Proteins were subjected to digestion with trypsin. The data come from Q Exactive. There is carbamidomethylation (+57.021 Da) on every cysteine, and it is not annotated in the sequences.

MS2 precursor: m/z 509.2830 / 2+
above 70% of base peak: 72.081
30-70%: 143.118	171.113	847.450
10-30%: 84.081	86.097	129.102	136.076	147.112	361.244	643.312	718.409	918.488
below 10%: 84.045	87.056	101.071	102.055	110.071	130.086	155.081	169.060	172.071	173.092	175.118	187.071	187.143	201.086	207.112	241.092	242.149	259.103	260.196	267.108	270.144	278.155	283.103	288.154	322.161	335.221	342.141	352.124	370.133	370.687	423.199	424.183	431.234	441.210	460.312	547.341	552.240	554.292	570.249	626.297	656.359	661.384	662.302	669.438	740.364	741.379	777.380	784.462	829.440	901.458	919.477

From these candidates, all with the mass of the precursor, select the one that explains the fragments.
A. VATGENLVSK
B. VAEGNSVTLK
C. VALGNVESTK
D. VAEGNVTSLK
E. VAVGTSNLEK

Best fit: B

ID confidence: almost certain
Fragment annotation: imm V at 72.08, imm E-H2O at 84.05, imm K-NH3 at 84.08, imm L/I at 86.10, imm N at 87.06, imm E at 102.06, y1-H2O at 129.10, y1-NH3 at 130.09, a2 at 143.12, y1 at 147.11, internal EG-H2O at 169.06, b2 at 171.11, internal GN at 172.07, internal AE-CO at 173.09, internal EG at 187.07, internal AE at 201.09, internal GNS-H2O at 241.09, internal GNS at 259.10, y2 at 260.20, internal SVT-H2O at 270.14, internal SVT at 288.15, y3 at 361.24, y4 at 460.31, y5 at 547.34, y6 at 661.38, y7 at 718.41, y8-H2O at 829.44, y8 at 847.45, y9-NH3 at 901.46, y9 at 918.49